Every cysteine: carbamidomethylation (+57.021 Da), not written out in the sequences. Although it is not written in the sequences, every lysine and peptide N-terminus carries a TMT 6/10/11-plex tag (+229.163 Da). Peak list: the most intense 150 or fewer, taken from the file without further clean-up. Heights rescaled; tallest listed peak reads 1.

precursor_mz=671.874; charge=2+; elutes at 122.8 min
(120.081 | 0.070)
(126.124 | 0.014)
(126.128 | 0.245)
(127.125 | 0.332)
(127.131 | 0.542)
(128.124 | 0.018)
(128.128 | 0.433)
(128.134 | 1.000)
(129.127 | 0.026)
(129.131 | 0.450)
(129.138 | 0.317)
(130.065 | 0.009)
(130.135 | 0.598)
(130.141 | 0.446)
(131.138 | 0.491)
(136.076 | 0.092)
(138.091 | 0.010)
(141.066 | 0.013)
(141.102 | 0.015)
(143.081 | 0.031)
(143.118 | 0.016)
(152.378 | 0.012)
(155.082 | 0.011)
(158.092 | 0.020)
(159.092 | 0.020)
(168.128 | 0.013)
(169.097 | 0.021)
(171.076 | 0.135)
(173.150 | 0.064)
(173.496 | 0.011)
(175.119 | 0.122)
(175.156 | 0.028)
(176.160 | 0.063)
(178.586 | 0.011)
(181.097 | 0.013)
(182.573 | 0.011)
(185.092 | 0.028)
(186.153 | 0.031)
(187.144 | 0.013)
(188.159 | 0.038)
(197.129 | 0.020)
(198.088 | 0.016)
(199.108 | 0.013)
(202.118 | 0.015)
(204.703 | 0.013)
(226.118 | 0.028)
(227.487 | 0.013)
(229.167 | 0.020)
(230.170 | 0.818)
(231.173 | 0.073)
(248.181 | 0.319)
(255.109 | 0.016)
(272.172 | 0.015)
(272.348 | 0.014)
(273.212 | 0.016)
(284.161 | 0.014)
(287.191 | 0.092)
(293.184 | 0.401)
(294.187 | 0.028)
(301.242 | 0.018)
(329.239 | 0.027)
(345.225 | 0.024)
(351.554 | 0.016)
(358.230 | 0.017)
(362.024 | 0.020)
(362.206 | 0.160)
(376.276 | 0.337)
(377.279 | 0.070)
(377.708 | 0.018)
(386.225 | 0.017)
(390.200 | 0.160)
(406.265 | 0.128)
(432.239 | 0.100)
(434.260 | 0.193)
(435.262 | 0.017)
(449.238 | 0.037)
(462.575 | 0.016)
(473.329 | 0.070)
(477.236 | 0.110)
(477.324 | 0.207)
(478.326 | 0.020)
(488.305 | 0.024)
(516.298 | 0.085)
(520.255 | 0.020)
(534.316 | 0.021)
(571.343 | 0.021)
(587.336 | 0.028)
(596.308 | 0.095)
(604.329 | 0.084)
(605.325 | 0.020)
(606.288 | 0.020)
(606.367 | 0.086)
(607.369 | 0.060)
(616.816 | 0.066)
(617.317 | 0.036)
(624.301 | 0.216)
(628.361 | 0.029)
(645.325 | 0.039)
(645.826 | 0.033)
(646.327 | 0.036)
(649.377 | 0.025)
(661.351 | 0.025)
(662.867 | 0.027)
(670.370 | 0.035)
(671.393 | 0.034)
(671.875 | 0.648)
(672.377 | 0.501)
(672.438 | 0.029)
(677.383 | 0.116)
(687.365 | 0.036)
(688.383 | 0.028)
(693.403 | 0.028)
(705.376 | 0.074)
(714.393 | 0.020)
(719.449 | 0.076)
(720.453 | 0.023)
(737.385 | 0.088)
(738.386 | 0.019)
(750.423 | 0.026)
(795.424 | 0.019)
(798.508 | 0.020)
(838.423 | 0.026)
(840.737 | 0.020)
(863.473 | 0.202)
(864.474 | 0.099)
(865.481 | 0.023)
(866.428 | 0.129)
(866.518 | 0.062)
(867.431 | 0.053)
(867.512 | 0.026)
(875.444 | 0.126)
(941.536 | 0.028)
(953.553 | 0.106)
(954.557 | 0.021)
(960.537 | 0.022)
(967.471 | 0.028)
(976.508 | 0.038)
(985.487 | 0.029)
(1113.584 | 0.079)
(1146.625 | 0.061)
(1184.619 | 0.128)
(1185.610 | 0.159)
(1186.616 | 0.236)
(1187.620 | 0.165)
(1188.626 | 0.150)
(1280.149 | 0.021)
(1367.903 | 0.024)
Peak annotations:
y1	376.276
y2	477.324
y3	606.367
y4	719.449
y5	866.518
y6	953.553
b1	390.200
b2	477.236
b3	624.301
b4	737.385
b5	866.428
b6	967.471
b3-H2O	606.288
a1	362.206
a2	449.238
a3	596.308
prec-H2O 2+	662.867
prec 2+	671.875
imm(F)	120.081
whole tag	230.170
reporter	126.124
reporter	126.128
reporter	127.125
reporter	127.131
reporter	128.124
reporter	128.128
reporter	128.134
reporter	129.127
reporter	129.131
reporter	129.138
reporter	130.135
reporter	130.141
reporter	131.138
whole tag iso1	231.173
y1 iso1	377.279
y2 iso1	478.326
y3 iso1	607.369
prec 2+ iso1	672.377
y4 iso1	720.453
b4 iso1	738.386
b5 iso1	867.431
y6 iso1	954.557
Plausible peptides:
1) CSFLETK	secure, 99%
Calculated monoisotopic mass: 1341.7368 Da
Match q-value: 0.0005
Organism: Homo sapiens

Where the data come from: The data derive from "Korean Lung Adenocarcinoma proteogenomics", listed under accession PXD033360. Species sampled: Homo sapiens. Sample details: material: lung tissue; clinical group: never-smoker lung adenocarcinoma without EGFR or ALK alteration; extract: tryptic peptides, high-pH reversed-phase fraction, global proteome; fraction: 6. Protein digestion was performed with trypsin. Instrument: Q Exactive, HCD.